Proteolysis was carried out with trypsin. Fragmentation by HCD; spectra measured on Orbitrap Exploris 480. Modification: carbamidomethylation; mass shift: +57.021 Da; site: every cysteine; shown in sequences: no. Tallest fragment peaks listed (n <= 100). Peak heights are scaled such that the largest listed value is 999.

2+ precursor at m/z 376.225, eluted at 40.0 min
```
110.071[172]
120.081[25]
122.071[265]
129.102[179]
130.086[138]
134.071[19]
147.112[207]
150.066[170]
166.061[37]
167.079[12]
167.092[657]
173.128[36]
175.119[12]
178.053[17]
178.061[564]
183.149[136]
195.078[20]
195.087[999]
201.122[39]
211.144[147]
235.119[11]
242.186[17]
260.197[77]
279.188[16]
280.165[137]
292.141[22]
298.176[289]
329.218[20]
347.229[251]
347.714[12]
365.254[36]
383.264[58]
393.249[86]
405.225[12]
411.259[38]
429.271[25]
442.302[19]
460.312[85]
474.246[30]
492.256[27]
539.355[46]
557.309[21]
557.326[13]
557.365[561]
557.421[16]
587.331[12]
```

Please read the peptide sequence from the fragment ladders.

Precursor m/z 376.225 at 2+ works out to 750.435 Da neutral mass.

y ladder (C-terminus first), start = water + proton (19.018):
y1 147.112: +128.094 = K
y2 260.197: +113.085 = L/I
y3 347.229: +87.032 = S
y4 460.312: +113.083 = L/I
y5 557.365: +97.053 = P
Step from the last y ion to MH+: 194.08 = a gap (could be G + H, in either order)

b series, read from the N-terminus, starting from a proton (1.007):
b2 195.087: +194.080 = a gap (could be G + H, in either order)
b3 292.141: +97.054 = P
b4 405.225: +113.084 = L/I
b5 492.256: +87.031 = S
Step from the final b ion to the whole peptide (MH+ - H2O): 241.18 = a gap (could be K + L/I, in either order)

That gives (194.080 Da)PLSLK; these steps do not settle the rest. Any L could be I.

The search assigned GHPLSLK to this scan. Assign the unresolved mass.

- GH: calculated 194.080, observed 194.080
Peptide mass: 750.439 Da (calculated).

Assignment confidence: 0.99
Marked peaks: {"immonium H": 110.071, "y1-18": 129.102, "y1-17": 130.086, "y1": 147.112, "a2": 167.092, "int(LS-28)": 173.128, "int(PL-28)": 183.149, "b2": 195.087, "int(LS)": 201.122, "int(PL)": 211.144, "int(HP)": 235.119, "y2-18": 242.186, "y2": 260.197, "y5^2+": 279.188, "int(PLS-18)": 280.165, "b3": 292.141, "int(PLS)": 298.176, "y3-18": 329.218, "y3": 347.229, "y6^2+": 347.714, "b4": 405.225, "int(PLSL)": 411.259, "y4-18": 442.302, "y4": 460.312, "b5-18": 474.246, "b5": 492.256, "y5-18": 539.355, "y5": 557.365, "b6-18": 587.331}